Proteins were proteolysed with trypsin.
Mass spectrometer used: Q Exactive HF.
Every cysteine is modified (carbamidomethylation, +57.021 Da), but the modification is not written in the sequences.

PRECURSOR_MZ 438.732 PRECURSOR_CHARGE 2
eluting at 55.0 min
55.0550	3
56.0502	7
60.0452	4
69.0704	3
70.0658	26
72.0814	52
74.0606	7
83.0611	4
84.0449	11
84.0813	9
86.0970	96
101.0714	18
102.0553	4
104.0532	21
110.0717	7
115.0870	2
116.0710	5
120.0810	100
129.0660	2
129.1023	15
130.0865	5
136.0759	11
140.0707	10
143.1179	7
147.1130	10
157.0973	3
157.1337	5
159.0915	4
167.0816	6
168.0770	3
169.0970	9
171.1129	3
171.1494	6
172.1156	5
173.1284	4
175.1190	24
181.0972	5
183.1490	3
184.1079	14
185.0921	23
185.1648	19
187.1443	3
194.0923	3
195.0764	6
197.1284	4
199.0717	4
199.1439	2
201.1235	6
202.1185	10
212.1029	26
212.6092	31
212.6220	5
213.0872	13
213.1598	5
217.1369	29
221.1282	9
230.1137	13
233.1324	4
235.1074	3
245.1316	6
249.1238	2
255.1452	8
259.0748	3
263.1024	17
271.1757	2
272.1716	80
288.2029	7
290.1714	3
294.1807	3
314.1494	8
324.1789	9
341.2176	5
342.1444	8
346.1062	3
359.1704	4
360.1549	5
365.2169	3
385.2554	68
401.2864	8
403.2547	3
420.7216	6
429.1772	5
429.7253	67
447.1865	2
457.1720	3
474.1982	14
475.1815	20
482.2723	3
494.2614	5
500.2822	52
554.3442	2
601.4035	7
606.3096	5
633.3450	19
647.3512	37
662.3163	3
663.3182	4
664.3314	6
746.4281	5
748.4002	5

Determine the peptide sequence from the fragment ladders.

A precursor at m/z 438.732 with charge 2+ means a neutral mass of 875.449 Da.

y series, read from the C-terminus, beginning at water plus a proton (19.018):
y1 175.1190: +156.1012 = R
y2 272.1716: +97.0526 = P
y3 385.2554: +113.0838 = L/I
y4 500.2822: +115.0268 = D
y5 647.3512: +147.0690 = F
y6 748.4002: +101.0490 = T
The whole peptide (MH+) lies 128.06 above the last y ion, matching Q

For the matched peptide, QTFDLPR, the calculated mass is 875.450 Da. Caveat: nothing in these steps tells L from I.

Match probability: 99%
Annotated peaks: 175.1190: y1+ | 272.1716: y2+ | 385.2554: y3+ | 500.2822: y4+ | 647.3512: y5+ | 324.1789: y5++ | 748.4002: y6+ | 230.1137: b2+ | 255.1452: y2-NH3+ | 482.2723: y4-H2O+ | 212.1029: b2-H2O+ | 213.0872: b2-NH3+ | 359.1704: b3-H2O+ | 360.1549: b3-NH3+ | 474.1982: b4-H2O+ | 475.1815: b4-NH3+ | 101.0714: a1+ | 202.1185: a2+ | 429.7253: precursor-H2O++ | 221.1282: internal-TF-CO | 235.1074: internal-FD-CO | 249.1238: internal-TF | 263.1024: internal-FD | 70.0658: imm P | 74.0606: imm T | 84.0449: imm Q-NH3 | 86.0970: imm L/I | 120.0810: imm F